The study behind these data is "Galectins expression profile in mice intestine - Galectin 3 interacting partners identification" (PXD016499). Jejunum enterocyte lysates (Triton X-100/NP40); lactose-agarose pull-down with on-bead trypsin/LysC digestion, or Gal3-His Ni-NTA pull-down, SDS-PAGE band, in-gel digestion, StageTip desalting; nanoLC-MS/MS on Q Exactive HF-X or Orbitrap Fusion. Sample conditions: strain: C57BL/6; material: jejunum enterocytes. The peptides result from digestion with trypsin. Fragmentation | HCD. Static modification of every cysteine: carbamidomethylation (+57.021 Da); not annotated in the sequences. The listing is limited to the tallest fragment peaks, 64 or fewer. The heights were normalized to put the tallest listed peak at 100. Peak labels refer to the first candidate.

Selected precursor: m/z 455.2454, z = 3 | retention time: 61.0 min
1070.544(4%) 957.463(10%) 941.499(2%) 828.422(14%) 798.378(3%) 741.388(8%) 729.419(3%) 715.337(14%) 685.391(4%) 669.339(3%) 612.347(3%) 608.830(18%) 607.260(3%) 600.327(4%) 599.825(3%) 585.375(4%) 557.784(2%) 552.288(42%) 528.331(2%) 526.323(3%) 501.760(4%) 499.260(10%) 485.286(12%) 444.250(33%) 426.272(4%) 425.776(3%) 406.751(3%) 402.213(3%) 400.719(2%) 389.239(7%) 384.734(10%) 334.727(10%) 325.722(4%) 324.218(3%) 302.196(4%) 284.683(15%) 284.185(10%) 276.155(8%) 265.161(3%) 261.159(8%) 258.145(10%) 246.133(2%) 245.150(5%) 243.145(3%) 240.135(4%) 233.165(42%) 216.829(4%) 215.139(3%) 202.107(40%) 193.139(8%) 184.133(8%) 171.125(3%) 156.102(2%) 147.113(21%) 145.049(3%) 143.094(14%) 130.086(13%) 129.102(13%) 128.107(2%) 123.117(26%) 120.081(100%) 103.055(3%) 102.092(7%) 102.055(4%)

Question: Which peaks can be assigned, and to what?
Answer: 147.113 (y(1) +K) | 276.155 (y(2) +E) | 389.239 (y(3) +I) | 444.250 (y(7)²⁺) | 501.760 (y(8)²⁺ +D) | 552.288 (y(9)²⁺ +T) | 608.830 (y(10)²⁺ +L) | 261.159 (b(2) +FL) | 129.102 (y(1)-H2O) | 130.086 (y(1)-NH3) | 258.145 (y(2)-H2O) | 599.825 (y(10)-H2O²⁺) | 233.165 (a(2)) | 215.139 (LT internal) | 499.260 (DLRN internal) | 102.055 (imm. E) | 120.081 (imm. F) | 600.327 (y(10)-H2O²⁺ iso1)

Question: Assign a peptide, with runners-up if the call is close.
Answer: FLTDLRNDIEK
Match confidence: secure

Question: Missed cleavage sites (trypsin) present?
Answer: 1 missed, following R6.